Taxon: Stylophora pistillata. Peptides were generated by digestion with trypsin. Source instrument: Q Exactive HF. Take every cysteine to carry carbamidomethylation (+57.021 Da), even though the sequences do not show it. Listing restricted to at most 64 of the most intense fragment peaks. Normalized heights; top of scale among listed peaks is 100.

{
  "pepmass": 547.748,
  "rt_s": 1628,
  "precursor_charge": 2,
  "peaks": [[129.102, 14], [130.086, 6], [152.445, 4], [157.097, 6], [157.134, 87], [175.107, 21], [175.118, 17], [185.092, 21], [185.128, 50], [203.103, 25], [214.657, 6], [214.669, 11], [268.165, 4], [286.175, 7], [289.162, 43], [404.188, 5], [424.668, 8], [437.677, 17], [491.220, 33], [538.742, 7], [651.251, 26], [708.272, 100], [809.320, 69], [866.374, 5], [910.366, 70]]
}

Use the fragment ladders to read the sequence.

The precursor at m/z 547.748, charge 2+, has a neutral mass of 1093.481 Da.

y series (read from the C-terminus; start 19.018, water plus a proton):
y1 175.118: +156.100 = R
y 289.162: +114.044 = tentatively N, or G + G
y 404.188: +115.026 = D
y 491.220: +87.032 = S
y 651.251: +160.031 = C(+57.02)
y 708.272: +57.021 = G
y 809.320: +101.048 = T
y 910.366: +101.046 = T
How far from the last y ion to MH+? 184.12 = a gap that fits A + L/I (order open)

The b series goes from the N-terminus, and its starting value is a proton (1.007):
b2 185.128: +184.121 = a gap that fits A + L/I (order open)
b3 286.175: +101.047 = T

These steps get as far as <184.121>TTGCSD<114.044>R, leaving the gaps open.

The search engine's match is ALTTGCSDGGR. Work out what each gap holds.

The gap of 184.121 is AL, calculated 184.121.
The gap of 114.044 is GG, calculated 114.043.
Calculated mass 1093.482 Da; observed 1093.481 Da.

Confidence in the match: near certain
What each peak is: 175.12 (y(1)); 289.16 (y(3)); 404.19 (y(4)); 491.22 (y(5)); 651.25 (y(6)); 708.27 (y(7)); 809.32 (y(8)); 910.37 (y(9)); 185.13 (b(2)); 286.18 (b(3)); 268.17 (b(3)-H2O); 157.13 (a(2)); 538.74 (p-H2O++); 175.11 (internal TT-CO); 185.09 (internal TT-H2O); 203.10 (internal TT)